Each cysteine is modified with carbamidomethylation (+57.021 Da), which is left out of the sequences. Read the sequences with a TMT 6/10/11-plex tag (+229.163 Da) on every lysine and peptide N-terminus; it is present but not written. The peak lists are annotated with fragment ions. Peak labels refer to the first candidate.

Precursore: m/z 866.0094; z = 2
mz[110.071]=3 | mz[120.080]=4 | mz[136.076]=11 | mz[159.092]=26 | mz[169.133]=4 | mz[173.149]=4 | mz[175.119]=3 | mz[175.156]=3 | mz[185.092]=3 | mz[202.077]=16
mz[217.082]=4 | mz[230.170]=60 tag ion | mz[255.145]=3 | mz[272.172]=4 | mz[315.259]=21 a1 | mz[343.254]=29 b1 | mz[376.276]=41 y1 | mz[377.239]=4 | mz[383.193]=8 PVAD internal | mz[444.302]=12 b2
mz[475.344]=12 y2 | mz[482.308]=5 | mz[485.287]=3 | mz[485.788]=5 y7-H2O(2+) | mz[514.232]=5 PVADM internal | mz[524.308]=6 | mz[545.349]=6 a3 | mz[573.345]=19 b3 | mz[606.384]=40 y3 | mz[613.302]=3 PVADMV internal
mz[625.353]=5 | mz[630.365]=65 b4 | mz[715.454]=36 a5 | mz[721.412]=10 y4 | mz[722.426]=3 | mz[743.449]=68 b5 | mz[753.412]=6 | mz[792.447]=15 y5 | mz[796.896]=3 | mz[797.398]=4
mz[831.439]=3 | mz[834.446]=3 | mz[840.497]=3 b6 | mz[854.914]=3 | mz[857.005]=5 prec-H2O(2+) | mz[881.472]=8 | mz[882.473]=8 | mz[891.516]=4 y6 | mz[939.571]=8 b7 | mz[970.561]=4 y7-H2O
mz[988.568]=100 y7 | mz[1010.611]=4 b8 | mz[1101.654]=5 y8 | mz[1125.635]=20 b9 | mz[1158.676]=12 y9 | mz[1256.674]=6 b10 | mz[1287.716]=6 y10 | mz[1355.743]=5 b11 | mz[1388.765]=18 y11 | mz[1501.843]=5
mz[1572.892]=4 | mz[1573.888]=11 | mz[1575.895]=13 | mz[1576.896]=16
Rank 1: ITEGIPVADMVK (confidence 99%)
Molecular formula: C72[13C]8H137N15[15N]2O22S
Theoretical neutral mass: 1730.0054 Da
Precursor error: -0.7 ppm
Cleavages seen: 11 of 11
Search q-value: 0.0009
Precursor neutral mass: 1730.004 Da
Termini: one end was not made by the enzyme
Residues whose order the peaks leave open: none

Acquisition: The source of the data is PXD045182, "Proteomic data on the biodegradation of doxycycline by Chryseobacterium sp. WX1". The sample under study is from Chryseobacterium sp. P567. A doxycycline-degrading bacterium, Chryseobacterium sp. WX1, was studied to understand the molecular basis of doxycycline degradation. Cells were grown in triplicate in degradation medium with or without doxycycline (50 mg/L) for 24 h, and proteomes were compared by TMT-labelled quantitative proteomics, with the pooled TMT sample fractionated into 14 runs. The sample: strain: WX1; material: cells; time: 24 h; medium: doxycycline degradation medium. The digest was prepared with trypsin. Acquisition: HCD on Orbitrap Exploris 480.